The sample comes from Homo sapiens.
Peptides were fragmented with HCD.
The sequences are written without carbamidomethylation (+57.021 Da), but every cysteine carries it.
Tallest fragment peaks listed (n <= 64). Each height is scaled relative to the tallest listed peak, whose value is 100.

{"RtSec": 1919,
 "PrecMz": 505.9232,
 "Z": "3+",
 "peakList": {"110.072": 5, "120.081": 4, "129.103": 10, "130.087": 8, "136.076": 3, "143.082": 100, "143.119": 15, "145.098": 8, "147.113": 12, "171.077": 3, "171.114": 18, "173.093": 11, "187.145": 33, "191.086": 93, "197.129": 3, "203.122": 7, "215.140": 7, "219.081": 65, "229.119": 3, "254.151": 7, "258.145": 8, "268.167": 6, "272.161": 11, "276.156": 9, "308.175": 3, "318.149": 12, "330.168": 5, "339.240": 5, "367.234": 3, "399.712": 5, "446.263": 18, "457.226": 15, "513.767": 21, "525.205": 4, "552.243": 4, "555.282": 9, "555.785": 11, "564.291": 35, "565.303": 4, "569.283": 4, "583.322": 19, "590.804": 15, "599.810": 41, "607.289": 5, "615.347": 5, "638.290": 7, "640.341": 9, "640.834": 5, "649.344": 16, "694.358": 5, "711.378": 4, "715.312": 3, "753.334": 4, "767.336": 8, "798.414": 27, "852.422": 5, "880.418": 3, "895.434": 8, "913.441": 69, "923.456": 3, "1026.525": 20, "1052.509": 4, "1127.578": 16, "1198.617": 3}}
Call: SMVATIDSQHGIEK (secure)
Modifications: none
Calculated monoisotopic mass: 1514.7399 Da
Error: +5.2 ppm
Matched intensity: 79%
Stretches of unproven order: S1-M2, G11-I12
Peak identities:
147.113  y1 +K
276.156  y2 +E
446.263  y4 +GI
583.322  y5 +H
711.378  y6 +Q
798.414  y7 +S
399.712  y7++
913.441  y8 +D
457.226  y8++
1026.525  y9 +I
513.767  y9++
1127.578  y10 +T
564.291  y10++
1198.617  y11 +A
599.810  y11++
649.344  y12++ +V
219.081  b2 +SM
318.149  b3 +V
129.103  y1-H2O
130.087  y1-NH3
258.145  y2-H2O
694.358  y6-NH3
895.434  y8-H2O
555.282  y10-H2O++
590.804  y11-H2O++
640.341  y12-H2O++
640.834  y12-NH3++
191.086  a2
143.119  int. VA-CO
145.098  int. AT-CO
171.114  int. VA
173.093  int. AT
187.145  int. TI-CO
197.129  int. TI-H2O
215.140  int. TI
229.119  int. ID
254.151  int. VAT-H2O
272.161  int. VAT
308.175  int. HGI
330.168  int. TID
110.072  H immonium
555.785  y10-H2O++ isotope